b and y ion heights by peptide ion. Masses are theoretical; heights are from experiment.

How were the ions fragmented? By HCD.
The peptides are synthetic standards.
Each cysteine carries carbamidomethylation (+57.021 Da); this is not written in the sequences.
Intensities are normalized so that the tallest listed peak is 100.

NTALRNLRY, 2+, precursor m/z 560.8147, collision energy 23
peak 182.0812 I=15 y1
peak 216.0979 I=25 b2
peak 287.1350 I=8 b3
peak 451.2664 I=6 y3
peak 453.2694 I=10 y7^2+
peak 470.2778 I=100 b8^2+
peak 565.3093 I=11 y4
peak 670.3631 I=7 b6
peak 783.4471 I=9 b7

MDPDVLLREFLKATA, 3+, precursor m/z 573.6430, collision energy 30
peak 191.1026 I=7 y2
peak 247.0747 I=40 b2
peak 262.1397 I=2 y3
peak 390.2347 I=9 y4
peak 468.2691 I=5 y8^2+
peak 503.3188 I=2 y5
peak 524.8111 I=4 y9^2+
peak 581.3531 I=12 y10^2+
peak 630.8873 I=29 y11^2+
peak 650.3872 I=2 y6
peak 688.4008 I=30 y12^2+
peak 736.9272 I=100 y13^2+
peak 794.4407 I=23 y14^2+
peak 935.5309 I=2 y8
peak 1048.6150 I=2 y9
peak 1161.6990 I=2 y10

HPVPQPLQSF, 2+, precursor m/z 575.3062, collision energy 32
peak 166.0863 I=98 y1
peak 235.1190 I=17 b2
peak 253.1183 I=47 y2
peak 280.1530 I=19 b5^2+
peak 328.6794 I=21 b6^2+
peak 334.1874 I=22 b3
peak 381.1768 I=4 y3
peak 385.2214 I=5 b7^2+
peak 492.7667 I=8 b9^2+
peak 559.2987 I=100 b5
peak 591.3137 I=8 y5
peak 769.4355 I=33 b7
peak 897.4941 I=26 b8

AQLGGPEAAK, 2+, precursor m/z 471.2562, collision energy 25
peak 147.1128 I=4 y1
peak 200.1030 I=82 b2
peak 218.1499 I=3 y2
peak 258.1448 I=1 y5^2+
peak 289.1870 I=3 y3
peak 313.1870 I=15 b3
peak 315.1663 I=1 y7^2+
peak 370.2085 I=2 b4
peak 371.7083 I=5 y8^2+
peak 427.2299 I=4 b5
peak 435.7376 I=4 y9^2+
peak 515.2824 I=5 y5
peak 572.3038 I=10 y6
peak 629.3253 I=64 y7
peak 653.3253 I=1 b7
peak 724.3624 I=1 b8
peak 742.4094 I=100 y8
peak 795.3995 I=1 b9